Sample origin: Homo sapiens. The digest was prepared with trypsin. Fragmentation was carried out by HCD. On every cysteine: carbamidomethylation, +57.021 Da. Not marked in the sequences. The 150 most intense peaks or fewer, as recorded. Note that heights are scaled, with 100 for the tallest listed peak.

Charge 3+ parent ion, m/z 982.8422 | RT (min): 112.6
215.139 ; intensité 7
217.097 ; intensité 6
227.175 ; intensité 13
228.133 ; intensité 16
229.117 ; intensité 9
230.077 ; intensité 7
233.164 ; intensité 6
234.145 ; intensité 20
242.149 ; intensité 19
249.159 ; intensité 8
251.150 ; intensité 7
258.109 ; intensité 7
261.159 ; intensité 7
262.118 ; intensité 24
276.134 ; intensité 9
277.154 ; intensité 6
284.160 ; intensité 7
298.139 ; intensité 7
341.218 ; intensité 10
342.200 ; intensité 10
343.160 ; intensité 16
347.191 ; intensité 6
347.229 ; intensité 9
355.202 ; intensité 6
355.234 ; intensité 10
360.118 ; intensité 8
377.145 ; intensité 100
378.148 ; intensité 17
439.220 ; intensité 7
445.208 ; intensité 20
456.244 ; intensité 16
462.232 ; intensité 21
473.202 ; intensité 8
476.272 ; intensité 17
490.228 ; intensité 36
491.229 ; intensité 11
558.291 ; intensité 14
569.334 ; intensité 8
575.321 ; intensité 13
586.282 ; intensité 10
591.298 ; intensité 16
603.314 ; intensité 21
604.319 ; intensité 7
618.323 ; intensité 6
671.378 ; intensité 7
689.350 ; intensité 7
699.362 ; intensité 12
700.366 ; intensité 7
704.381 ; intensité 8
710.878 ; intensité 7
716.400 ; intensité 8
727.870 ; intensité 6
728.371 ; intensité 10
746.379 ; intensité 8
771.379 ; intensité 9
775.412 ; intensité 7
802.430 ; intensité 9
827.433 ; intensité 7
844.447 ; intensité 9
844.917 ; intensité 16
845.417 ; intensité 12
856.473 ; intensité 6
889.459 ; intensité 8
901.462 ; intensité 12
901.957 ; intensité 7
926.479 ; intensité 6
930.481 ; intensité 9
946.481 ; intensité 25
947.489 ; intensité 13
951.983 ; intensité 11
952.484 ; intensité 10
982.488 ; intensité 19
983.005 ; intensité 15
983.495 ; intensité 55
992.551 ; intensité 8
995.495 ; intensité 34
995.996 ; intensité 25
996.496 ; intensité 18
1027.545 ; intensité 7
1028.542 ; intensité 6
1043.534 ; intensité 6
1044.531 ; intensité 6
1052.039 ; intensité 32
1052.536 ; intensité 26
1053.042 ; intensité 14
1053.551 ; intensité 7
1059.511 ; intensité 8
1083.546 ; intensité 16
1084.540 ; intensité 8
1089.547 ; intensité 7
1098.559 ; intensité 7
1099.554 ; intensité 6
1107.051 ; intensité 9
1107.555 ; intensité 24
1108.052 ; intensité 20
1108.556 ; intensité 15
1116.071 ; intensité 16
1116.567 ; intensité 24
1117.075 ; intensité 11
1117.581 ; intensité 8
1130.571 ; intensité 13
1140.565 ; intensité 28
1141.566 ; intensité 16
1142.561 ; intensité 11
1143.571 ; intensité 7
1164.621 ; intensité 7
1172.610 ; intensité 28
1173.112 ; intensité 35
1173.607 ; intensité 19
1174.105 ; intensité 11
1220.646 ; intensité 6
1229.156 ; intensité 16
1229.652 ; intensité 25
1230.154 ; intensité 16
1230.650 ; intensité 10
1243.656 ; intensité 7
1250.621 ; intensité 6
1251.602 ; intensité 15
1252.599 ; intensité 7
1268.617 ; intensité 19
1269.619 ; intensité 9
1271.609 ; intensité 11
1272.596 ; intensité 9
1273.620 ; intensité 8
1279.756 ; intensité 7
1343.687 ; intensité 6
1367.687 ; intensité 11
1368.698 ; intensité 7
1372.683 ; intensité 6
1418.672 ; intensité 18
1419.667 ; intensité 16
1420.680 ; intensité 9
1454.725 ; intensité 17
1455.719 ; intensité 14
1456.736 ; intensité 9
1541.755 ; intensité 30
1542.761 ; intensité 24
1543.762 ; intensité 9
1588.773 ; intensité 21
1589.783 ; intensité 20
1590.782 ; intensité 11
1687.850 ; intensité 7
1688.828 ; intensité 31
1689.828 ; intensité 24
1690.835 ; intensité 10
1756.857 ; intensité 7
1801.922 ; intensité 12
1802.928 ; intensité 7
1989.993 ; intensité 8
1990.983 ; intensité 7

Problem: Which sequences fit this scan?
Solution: FNDILLQLSTLFSSVQGHGNAIDEISK
Probability: 98%
Close rivals: none

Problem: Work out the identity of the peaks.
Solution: 377.145 -> b3 | 490.228 -> b4 | 1173.112 -> y22++ isotope | 995.495 -> y19++ | 1052.039 -> y20++ | 1688.828 -> y16 | 1541.755 -> y15 | 1140.565 -> y11 | 1172.610 -> y22++ | 1052.536 -> y20++ isotope | 995.996 -> y19++ isotope | 946.481 -> y9 | 1229.652 -> y23++ isotope | 262.118 -> b2 | 1116.567 -> y21++ isotope | 1107.555 -> y21-NH3++ | 1689.828 -> y16 isotope | 1542.761 -> y15 isotope | 603.314 -> b5 | 462.232 -> a4 | 234.145 -> y2 | 1108.052 -> y21-NH3++ isotope | 1173.607 -> y22++ 2nd isotope | 242.149 -> internal-LQ | 1268.617 -> y12 | 996.496 -> y19++ 2nd isotope | 476.272 -> y4 | 1454.725 -> y14 | 378.148 -> b3 isotope | 1116.071 -> y21++ | 343.160 -> internal-NDI | 456.244 -> internal-NDIL | 1229.156 -> y23++ | 1083.546 -> y10 | 228.133 -> internal-VQ | 591.298 -> y5 | 844.917 -> y16++ | 1141.566 -> y11 isotope | 1230.154 -> y23++ 2nd isotope | 1108.556 -> y21-NH3++ 2nd isotope | 1251.602 -> y12-NH3 | 1455.719 -> y14 isotope | 1053.042 -> y20++ 2nd isotope | 947.489 -> y9 isotope | 575.321 -> a5 | 227.175 -> internal-IL | 901.462 -> y17++ | 1801.922 -> y17 | 699.362 -> b6-NH3 | 845.417 -> y16++ isotope | 1142.561 -> y11 2nd isotope | 1174.105 -> y22++ 3rd isotope | 1117.075 -> y21++ 2nd isotope | 1367.687 -> y13 | 491.229 -> b4 isotope | 951.983 -> y18++ | 952.484 -> y18++ isotope | 1690.835 -> y16 2nd isotope | 342.200 -> internal-DIL | 1230.650 -> y23++ 3rd isotope | 728.371 -> y14++ isotope | 355.234 -> internal-LLQ | 586.282 -> b5-NH3 | 1107.051 -> y21-H2O++ | 771.379 -> y15++ | 844.447 -> b7 | 1269.619 -> y12 isotope | 347.229 -> y3 | 1543.762 -> y15 2nd isotope | 229.117 -> internal-DI | 360.118 -> b3-NH3 | 889.459 -> y8 | 716.400 -> b6 | 1989.993 -> y19 | 473.202 -> b4-NH3 | 704.381 -> y6 | 1084.540 -> y10 isotope | 1117.581 -> y21++ 3rd isotope | 1143.571 -> y11 3rd isotope | 1252.599 -> y12-NH3 isotope | 1027.545 -> b9-NH3 | 604.319 -> b5 isotope | 1368.698 -> y13 isotope | 901.957 -> y17++ isotope | 1802.928 -> y17 isotope | 261.159 -> internal-LF | 230.077 -> internal-ND | 1990.983 -> y19 isotope | 827.433 -> b7-NH3 | 775.412 -> y7 | 700.366 -> b6-NH3 isotope | 1053.551 -> y20++ 3rd isotope | 215.139 -> internal-TL | 1250.621 -> y12-H2O | 1028.542 -> b9-NH3 isotope | 1043.534 -> y20-NH3++ | 1220.646 -> y23-NH3++ | 233.164 -> internal-LF-CO | 727.870 -> y14++